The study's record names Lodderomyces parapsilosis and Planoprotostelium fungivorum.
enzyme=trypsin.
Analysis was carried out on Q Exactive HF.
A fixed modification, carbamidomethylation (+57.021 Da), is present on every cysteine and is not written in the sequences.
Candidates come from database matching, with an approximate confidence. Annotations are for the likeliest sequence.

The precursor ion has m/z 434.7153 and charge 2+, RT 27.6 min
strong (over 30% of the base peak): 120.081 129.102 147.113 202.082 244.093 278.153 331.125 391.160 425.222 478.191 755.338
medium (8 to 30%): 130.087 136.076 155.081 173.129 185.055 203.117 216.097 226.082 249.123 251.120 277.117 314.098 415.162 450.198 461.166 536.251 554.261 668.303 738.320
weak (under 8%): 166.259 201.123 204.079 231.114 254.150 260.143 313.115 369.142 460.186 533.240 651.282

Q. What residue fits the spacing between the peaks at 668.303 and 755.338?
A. Delta = 87.035; match: serine (S) (residue mass 87.032).

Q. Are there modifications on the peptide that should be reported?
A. No modification to report.

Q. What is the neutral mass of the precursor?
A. 867.416 Da, where the mass equals 2 times (m/z − 1.00728).

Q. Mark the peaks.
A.
- internal SNE, 331.125
- y6, 755.338
- internal SN, 202.082
- y2, 278.153
- y1, 147.113
- y3, 425.222
- y1-H2O, 129.102
- internal SNEF, 478.191
- internal NEF, 391.160
- internal NE, 244.093
- imm(F), 120.081
- a2, 173.129
- y1-NH3, 130.087
- y5, 668.303
- y4, 554.261
- internal NE-H2O, 226.082
- internal NE-CO, 216.097
- internal EF-CO, 249.123
- internal EF, 277.117
- y4-H2O, 536.251
- b2, 201.123
- y2-H2O, 260.143
- internal SNE-H2O, 313.115
- y5-NH3, 651.282

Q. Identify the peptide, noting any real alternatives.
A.
#1 ISNEFMK (99%)

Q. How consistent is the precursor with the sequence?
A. The theoretical m/z is 434.7153, which gives an error of 0.0 ppm.

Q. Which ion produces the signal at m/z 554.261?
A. Peak m/z 554.261 -> y4: the last 4 residues (EFMK), charge 1+.

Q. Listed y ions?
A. y1, y2, y3, y4, y5 and y6.

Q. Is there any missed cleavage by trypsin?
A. None were missed.